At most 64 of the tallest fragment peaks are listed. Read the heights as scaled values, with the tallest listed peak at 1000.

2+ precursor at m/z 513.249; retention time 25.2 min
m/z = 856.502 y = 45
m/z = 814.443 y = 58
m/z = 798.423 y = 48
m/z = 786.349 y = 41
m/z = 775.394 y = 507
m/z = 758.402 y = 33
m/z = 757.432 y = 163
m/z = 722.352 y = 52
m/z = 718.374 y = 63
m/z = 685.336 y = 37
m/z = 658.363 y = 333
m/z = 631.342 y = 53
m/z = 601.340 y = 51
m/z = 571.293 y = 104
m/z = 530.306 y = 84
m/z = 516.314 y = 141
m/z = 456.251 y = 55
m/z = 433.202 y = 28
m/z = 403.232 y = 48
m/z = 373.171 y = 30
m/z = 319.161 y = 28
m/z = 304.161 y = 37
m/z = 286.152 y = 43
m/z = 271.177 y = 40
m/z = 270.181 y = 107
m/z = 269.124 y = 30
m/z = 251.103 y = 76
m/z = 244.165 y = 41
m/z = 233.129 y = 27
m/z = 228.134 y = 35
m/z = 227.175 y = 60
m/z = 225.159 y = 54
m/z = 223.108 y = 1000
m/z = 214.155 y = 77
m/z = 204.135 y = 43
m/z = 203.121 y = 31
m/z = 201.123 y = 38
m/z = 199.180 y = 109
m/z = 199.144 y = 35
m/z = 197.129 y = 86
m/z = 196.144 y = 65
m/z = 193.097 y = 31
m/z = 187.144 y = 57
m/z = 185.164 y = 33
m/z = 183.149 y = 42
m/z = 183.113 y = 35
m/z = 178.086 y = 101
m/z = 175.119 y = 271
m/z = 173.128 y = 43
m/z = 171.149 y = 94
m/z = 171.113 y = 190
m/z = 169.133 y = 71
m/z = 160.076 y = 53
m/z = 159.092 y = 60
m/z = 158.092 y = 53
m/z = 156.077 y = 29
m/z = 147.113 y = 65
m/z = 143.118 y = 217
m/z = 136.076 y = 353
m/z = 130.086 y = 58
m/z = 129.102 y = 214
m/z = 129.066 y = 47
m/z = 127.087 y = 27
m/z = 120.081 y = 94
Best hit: SYGSDLVER
Probability correct: 99%
Explained intensity: 43%
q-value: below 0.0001
From protein: Long-chain-fatty-acid--CoA ligase 1 (Acsl1, P41216)
Location: 230-238
Protein's organism: Mus musculus
Precursor neutral mass: 1024.483 Da
Termini: one end was not made by the enzyme
Residues whose order the peaks leave open: S1-Y2
Fragment matches:
- 136.076: imm. Y
- 158.092: y1-17
- 175.119: y1
- 223.108: a2
- 251.103: b2
- 286.152: y2-18
- 304.161: y2
- 373.171: internal GSDL
- 403.232: y3
- 516.314: y4
- 631.342: y5
- 718.374: y6
- 775.394: y7

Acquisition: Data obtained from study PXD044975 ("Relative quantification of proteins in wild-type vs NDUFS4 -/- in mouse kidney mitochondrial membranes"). Origin (species): Mus musculus. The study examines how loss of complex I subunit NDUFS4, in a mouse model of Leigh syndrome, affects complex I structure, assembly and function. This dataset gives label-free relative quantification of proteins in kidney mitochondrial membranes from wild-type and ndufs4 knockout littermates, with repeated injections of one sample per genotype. Experimental condition: material: kidney mitochondrial membranes; genotype: wild type; health: healthy; time: age 4-5 weeks. Digestion protease: trypsin. Mass spectrometer Q Exactive HF, fragmentation HCD.